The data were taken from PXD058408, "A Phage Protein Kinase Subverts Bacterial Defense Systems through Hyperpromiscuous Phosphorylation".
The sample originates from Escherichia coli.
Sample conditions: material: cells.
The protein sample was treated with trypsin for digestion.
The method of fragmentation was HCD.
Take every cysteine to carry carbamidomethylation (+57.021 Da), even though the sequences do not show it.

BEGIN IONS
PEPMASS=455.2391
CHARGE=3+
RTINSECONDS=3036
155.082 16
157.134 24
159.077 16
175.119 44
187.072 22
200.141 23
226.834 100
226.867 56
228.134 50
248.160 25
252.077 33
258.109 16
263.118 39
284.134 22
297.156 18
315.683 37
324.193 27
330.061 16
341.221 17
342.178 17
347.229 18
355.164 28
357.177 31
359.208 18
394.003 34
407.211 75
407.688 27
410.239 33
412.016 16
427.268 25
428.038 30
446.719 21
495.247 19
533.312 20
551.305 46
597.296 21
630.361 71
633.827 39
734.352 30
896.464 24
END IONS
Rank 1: PGEAIEHPWVTK
Confidence: 99%
Mods: none
Elemental formula: C63H94N16O18
Calculated monoisotopic mass: 1362.6932 Da
Error: +1.7 ppm
Share of listed intensity explained: 26%
Bonds covered: 8 of 11
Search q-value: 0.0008
Organism: Escherichia coli
Order not shown by the fragments: E3-A4, E6-H7, T11-K12
Peak annotations:
155.08: b2
248.16: y2
258.11: GEA internal
315.68: y5^2
347.23: y3
355.16: b4
533.31: y4
630.36: y5
633.83: y11^2
734.35: b7
896.46: y7